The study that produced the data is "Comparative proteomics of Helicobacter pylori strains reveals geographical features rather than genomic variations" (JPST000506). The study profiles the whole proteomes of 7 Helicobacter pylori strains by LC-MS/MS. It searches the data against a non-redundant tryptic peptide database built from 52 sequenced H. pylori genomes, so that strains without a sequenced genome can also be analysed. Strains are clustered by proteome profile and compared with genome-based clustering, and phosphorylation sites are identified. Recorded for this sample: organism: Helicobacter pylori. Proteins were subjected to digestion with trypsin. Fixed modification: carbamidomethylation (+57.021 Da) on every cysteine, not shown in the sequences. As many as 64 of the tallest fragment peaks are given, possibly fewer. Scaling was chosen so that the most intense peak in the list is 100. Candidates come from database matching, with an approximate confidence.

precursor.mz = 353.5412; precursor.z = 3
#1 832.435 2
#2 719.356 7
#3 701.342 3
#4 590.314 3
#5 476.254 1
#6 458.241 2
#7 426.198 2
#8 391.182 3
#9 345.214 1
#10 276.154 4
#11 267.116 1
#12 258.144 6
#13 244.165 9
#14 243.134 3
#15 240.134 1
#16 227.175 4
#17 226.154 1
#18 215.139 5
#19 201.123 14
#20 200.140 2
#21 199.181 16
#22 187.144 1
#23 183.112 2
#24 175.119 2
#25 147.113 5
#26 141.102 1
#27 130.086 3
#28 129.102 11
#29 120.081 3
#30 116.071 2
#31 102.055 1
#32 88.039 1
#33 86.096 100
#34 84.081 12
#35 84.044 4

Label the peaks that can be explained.
84.04 -> imm(E-H2O), 84.08 -> imm(K-NH3), 86.10 -> imm(L/I), 88.04 -> imm(D), 102.06 -> imm(E), 129.10 -> y1-H2O+, 130.09 -> y1-NH3+, 147.11 -> y1+, 199.18 -> a2+, 200.14 -> int(AK), 215.14 -> int(LE-CO), 227.18 -> b2+, 243.13 -> int(LE), 258.14 -> y2-H2O+, 276.15 -> y2+, 391.18 -> y3+, 590.31 -> y5+, 701.34 -> y6-H2O+, 719.36 -> y6+, 832.44 -> y7+

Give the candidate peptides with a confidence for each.
ILLEAKDEK [near certain, 99%]

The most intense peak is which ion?
The peak at m/z 86.096 is the ion imm(L/I), which here means the immonium ion of leucine or isoleucine.

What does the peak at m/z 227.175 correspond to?
m/z 227.175 is b2+: the first 2 residues (IL), charge 1+.

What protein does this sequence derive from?
Phosphoglucosamine mutase (glmM, P25177, Helicobacter pylori), residues 419 to 427.